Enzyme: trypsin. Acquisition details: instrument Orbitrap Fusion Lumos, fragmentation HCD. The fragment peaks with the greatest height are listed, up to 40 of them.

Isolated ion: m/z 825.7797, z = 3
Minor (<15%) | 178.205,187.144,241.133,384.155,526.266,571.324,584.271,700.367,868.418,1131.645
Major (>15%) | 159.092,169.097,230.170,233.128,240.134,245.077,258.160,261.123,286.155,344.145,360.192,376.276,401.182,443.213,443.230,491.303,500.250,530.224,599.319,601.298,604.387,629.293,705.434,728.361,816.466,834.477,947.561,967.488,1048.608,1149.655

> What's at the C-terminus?
The residue is lysine (K).

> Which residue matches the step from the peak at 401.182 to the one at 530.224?
Here the gap is 129.042, a match for glutamate (E) with its residue mass of 129.043.

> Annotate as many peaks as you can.
376.28 (y1+), 491.30 (y2+), 604.39 (y3+), 705.43 (y4+), 834.48 (y5+), 947.56 (y6+), 1048.61 (y7+), 1149.66 (y8+), 286.16 (b2+), 401.18 (b3+), 530.22 (b4+), 629.29 (b5+), 728.36 (b6+), 967.49 (b9+), 816.47 (y5-H2O+), 1131.65 (y8-H2O+), 258.16 (a2+), 601.30 (a5+), 700.37 (a6+), 169.10 (internal PA), 233.13 (internal PY-CO), 240.13 (internal PAA), 245.08 (internal DE), 261.12 (internal PY), 344.15 (internal VDE), 360.19 (internal PYV), 443.21 (internal VDEV), 500.25 (internal PAAPY), 599.32 (internal PAAPYV), 159.09 (immonium W), 230.17 (tag ion)

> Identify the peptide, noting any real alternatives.
WVDEVVPAAPYVTTLETLDK(+229.16) (almost certain)

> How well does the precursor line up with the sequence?
The calculated m/z equals 825.7789; accordingly, the error equals +1.0 ppm.

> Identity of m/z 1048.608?
At m/z 1048.608 the ion is y7+, which denotes the last 7 residues (TLETLDK), charge 1+.

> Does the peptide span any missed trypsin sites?
Missed cleavages: none.